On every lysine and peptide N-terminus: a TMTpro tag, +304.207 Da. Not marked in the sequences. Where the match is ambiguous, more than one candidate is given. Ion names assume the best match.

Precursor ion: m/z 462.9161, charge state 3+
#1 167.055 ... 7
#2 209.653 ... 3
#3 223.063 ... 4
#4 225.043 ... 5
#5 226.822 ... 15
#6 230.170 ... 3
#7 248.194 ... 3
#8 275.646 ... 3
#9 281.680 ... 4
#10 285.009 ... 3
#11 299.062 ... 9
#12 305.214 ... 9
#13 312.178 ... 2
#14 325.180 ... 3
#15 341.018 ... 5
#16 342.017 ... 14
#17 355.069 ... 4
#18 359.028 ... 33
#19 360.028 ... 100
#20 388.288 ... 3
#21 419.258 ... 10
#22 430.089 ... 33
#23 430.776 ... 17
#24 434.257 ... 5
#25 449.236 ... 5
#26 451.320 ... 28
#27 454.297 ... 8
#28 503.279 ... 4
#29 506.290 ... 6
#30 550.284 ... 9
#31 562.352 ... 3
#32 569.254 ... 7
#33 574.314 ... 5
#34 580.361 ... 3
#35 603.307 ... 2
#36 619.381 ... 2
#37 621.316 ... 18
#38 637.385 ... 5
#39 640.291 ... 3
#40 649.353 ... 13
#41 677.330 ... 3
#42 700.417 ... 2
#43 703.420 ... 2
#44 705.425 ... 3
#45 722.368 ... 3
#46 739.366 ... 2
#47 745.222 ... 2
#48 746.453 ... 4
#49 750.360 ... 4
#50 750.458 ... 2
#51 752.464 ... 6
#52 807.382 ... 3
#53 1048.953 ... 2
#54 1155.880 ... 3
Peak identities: 451.320 [y1], 580.361 [y2], 637.385 [y3], 419.258 [b1], 506.290 [b2], 621.316 [b3], 750.360 [b4], 807.382 [b5], 562.352 [y2-H2O], 281.680 [y2-H2O 2+], 603.307 [b3-H2O], 722.368 [a4], 305.214 [cleaved tag]
Suggested sequence: NSDEGEK (99%)
Modifications: only the fixed ones | Calculated mass: 1385.7284 Da | Backbone bonds with an ion: 6 of 6 | Neutral mass: 1385.726 Da | Stretches of unproven order: none

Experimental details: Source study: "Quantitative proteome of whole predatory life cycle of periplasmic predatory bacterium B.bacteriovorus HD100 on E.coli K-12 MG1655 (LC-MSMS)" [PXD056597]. The sample was prepared from Bdellovibrio bacteriovorus HD100. Recorded for this sample: strain: HD100 and K-12 MG1655; material: cell pellet; genotype: wild type; medium: Ca/HEPES buffer. Cleaved with trypsin. Instrument = Orbitrap Fusion Lumos.